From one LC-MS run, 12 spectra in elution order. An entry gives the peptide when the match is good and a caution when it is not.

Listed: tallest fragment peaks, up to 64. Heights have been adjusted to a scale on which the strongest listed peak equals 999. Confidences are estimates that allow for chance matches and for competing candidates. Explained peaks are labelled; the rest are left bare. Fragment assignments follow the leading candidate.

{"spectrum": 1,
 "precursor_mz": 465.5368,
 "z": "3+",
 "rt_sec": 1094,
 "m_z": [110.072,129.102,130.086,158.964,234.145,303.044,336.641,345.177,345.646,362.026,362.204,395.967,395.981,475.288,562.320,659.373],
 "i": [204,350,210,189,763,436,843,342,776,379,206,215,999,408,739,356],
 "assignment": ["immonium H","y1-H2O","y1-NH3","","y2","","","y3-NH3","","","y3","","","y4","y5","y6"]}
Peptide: QSHSES[Phospho]PSLQSK, 0.65; or QSHS[Phospho]ESPSLQSK, 0.15; or QS[Phospho]HSESPSLQSK, 0.10
Organism: Homo sapiens

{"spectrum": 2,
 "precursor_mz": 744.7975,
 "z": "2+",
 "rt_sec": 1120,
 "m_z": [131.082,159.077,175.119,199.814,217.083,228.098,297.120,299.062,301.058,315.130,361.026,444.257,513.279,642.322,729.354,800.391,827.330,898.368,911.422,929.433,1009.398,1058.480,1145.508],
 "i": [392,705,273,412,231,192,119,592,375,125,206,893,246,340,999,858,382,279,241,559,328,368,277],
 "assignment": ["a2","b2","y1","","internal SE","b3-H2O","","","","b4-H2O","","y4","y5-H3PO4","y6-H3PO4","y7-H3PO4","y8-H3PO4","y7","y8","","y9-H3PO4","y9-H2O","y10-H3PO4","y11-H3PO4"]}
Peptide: SASSEEASES[Phospho]PTAR, 0.99
Modified residues: phosphorylation on S10
Organism: Homo sapiens
Residues whose order the peaks leave open: S1-A2, S3-E6, S8-S10, P11-A13

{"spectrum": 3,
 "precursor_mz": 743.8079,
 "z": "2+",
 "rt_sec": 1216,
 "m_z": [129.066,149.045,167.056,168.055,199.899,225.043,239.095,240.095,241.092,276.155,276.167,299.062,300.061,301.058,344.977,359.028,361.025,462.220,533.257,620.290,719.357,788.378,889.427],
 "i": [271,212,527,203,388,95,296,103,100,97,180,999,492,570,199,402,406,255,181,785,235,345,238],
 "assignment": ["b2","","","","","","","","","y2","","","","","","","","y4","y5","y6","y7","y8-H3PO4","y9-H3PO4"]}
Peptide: GAAGENTS[Phospho]VSAGEEK, 0.90; or GAAGENT[Phospho]SVSAGEEK, 0.05
Modified residues: phosphorylation on S8
Organism: Homo sapiens
Residues whose order the peaks leave open: G1-A2, A3-S8, G12-E13, E14-K15

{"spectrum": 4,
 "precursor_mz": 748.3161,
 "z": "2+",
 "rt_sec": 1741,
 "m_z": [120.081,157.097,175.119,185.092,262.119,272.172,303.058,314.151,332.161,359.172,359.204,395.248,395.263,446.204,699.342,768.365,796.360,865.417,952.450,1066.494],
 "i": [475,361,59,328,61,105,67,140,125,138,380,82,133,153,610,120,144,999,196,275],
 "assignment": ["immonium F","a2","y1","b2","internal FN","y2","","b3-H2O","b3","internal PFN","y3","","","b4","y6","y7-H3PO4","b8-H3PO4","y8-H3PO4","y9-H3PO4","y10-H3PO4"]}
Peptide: SPFNSPS[Phospho]PQDSPR, 0.99
Modified residues: phosphorylation on S7
Organism: Homo sapiens
Residues whose order the peaks leave open: S1-P2, S5-S7, P8-D10

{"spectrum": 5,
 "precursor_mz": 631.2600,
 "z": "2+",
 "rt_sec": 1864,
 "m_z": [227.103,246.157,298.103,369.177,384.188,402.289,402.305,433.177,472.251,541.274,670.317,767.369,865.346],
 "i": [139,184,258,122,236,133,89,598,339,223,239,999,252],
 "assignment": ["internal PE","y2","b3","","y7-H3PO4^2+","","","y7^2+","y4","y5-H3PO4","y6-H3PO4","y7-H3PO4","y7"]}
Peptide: [Gln->pyro-Glu]-QGEVPES[Phospho]PEAR, 0.99
Modified residues: cyclisation to pyroglutamate on the N-terminus and phosphorylation on S7
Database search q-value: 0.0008
Organism: Homo sapiens
Residues whose order the peaks leave open: Q1-E3, P5-S7, P8-E9, A10-R11

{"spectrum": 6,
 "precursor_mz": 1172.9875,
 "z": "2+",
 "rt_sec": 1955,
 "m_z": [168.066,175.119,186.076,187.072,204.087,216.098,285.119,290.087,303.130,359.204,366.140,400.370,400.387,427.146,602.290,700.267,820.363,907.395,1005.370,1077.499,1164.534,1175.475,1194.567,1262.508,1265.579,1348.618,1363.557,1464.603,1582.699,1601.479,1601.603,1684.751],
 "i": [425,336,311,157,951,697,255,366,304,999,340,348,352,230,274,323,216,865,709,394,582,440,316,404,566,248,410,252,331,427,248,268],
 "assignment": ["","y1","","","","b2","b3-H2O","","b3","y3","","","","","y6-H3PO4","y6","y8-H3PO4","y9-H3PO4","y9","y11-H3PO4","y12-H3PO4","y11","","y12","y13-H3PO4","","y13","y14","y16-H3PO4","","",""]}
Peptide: SQSFNTDTTTSGISSMSSS[Phospho]PSR, 0.80; or SQSFNTDTTTSGISSMS[Phospho]SSPSR, 0.10; or SQSFNTDTTTSGISSMSS[Phospho]SPSR, 0.05
Organism: Homo sapiens

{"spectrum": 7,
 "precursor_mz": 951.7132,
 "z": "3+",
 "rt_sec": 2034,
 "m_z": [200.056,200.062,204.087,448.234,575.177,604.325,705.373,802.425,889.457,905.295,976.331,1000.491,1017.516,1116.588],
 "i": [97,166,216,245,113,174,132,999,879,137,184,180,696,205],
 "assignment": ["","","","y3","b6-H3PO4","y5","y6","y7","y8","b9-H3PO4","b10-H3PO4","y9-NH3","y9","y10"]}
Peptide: M[Oxidation]GS[Phospho]DGESDQASGTSSDEVQSPTGVC[Carbamidomethyl]LR, 0.50; or M[Oxidation]GSDGES[Phospho]DQASGTSSDEVQSPTGVC[Carbamidomethyl]LR, 0.30

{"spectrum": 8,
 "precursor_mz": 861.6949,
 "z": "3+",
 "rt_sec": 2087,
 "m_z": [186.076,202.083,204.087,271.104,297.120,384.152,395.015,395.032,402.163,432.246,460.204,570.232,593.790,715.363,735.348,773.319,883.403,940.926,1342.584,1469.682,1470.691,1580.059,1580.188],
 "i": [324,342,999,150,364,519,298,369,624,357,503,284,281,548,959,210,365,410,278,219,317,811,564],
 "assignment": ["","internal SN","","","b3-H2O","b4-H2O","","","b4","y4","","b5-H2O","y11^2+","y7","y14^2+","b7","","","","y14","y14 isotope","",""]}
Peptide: [Acetyl]-ASNSWNASSS[Phospho]PGEAREDGPEGLDK, 0.60; or [Acetyl]-ASNSWNAS[Phospho]SSPGEAREDGPEGLDK, 0.15; or [Acetyl]-ASNSWNASS[Phospho]SPGEAREDGPEGLDK, 0.15
Organism: Homo sapiens

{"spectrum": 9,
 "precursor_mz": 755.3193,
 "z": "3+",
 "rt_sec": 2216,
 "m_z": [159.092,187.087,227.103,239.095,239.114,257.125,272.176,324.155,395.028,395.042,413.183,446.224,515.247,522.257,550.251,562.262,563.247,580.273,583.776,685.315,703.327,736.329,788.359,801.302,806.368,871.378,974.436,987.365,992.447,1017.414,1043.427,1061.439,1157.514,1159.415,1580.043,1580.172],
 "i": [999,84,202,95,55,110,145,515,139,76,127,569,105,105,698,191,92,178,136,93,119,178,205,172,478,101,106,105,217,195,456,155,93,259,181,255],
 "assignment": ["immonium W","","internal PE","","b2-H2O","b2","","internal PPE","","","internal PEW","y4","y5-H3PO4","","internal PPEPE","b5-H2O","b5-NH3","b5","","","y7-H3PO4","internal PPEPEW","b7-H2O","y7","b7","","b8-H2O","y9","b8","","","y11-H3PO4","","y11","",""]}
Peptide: QQPPEPEWIGDGESTS[Phospho]PSDK, 0.85
Modified residues: phosphorylation on S16
Organism: Homo sapiens
Residues whose order the peaks leave open: P3-E5, P6-E7, G10-D11, G12-E13, S14-S16, P17-K20

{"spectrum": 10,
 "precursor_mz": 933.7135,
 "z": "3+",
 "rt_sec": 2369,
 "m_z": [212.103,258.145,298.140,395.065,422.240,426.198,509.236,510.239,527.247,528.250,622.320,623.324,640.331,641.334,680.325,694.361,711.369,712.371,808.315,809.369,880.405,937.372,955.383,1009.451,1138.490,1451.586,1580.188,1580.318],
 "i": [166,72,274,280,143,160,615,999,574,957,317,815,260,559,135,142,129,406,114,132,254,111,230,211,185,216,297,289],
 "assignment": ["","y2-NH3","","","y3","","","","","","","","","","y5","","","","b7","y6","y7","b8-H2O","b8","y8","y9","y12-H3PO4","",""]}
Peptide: TTQSM[Oxidation]QDFPVVDS[Phospho]EEEAEEEFQK, 0.90
Modified residues: oxidation on M5 and phosphorylation on S13
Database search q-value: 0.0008
Organism: Homo sapiens
Residues whose order the peaks leave open: T1-D7, P9-E14, F21-K23

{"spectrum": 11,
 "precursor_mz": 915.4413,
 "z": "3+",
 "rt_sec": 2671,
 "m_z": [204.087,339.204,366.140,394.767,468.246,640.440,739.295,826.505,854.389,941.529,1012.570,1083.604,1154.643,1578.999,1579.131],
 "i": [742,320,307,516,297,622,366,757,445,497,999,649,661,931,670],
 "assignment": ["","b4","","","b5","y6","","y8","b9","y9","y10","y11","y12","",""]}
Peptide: APAVEADAESS[Phospho]PSQGLAAADGEGPLLLK, 0.60; or APAVEADAESSPS[Phospho]QGLAAADGEGPLLLK, 0.20; or APAVEADAES[Phospho]SPSQGLAAADGEGPLLLK, 0.05
Organism: Homo sapiens

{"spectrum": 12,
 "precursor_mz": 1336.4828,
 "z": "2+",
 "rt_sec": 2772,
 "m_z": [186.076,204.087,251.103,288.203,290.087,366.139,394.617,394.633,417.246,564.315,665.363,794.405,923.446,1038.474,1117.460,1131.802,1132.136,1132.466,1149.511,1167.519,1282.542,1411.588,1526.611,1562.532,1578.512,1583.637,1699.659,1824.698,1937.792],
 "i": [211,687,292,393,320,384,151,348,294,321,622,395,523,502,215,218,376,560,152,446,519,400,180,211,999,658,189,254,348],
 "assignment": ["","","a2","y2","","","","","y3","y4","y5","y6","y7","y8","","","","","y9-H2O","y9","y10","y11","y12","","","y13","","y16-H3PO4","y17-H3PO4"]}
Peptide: DYGDGELS[Phospho]GDGDEDEDEETFELR, 0.90
Modified residues: phosphorylation on S8
Organism: Homo sapiens
Residues whose order the peaks leave open: D1-D10, L22-R23

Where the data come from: The sample was sourced from Homo sapiens. Sample details: strain: U2OS; material: cells; genotype: stable HA-RelA expression; treatment: vehicle (DMSO); dose: 0.1% DMSO; time: 120 min; medium: DMEM with 10% FBS; extract: anti-HA RelA immunoprecipitation, TiO2 phosphopeptide enrichment. Digestion protease: trypsin. These are HCD spectra acquired on Q Exactive HF.